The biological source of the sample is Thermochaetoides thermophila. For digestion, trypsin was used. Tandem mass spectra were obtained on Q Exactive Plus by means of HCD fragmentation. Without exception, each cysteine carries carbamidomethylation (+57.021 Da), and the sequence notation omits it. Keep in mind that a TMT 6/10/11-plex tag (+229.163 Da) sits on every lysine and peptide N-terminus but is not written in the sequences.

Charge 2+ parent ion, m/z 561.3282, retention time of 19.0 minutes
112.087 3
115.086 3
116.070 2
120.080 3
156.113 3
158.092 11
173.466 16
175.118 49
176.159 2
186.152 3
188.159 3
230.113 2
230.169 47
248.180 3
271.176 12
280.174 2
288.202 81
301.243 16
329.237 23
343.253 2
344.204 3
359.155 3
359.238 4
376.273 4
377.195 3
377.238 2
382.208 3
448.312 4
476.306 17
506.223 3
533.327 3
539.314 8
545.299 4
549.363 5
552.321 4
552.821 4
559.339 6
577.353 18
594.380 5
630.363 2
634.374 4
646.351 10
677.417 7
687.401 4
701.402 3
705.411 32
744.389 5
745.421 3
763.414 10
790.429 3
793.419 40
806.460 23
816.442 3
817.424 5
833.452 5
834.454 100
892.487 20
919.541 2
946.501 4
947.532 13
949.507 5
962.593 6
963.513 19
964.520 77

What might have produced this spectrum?
VFTQEIR, confident

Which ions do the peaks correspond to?
112.087 → imm. R-NH3
120.080 → imm. F
158.092 → y1-NH3
175.118 → y1
230.113 → internal TQ
230.169 → whole tag
271.176 → y2-NH3
288.202 → y2
301.243 → a1
329.237 → b1
359.155 → internal TQE
448.312 → a2
476.306 → b2
506.223 → internal FTQE
545.299 → y4
549.363 → a3
552.321 → precursor-H2O(2+)
552.821 → precursor-H2O(2+) M+1
559.339 → b3-H2O
577.353 → b3
646.351 → y5
677.417 → a4
687.401 → b4-H2O
705.411 → b4
793.419 → y6
806.460 → a5
816.442 → b5-H2O
817.424 → b5-NH3
834.454 → b5
919.541 → a6
947.532 → b6

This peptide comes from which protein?
V-type proton ATPase subunit a (CTHT_0006730, G0RYH7, Chaetomium thermophilum), residues 54 to 60.

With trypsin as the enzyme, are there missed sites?
No site was missed.

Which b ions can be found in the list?
b1, b2, b3, b4, b5 and b6.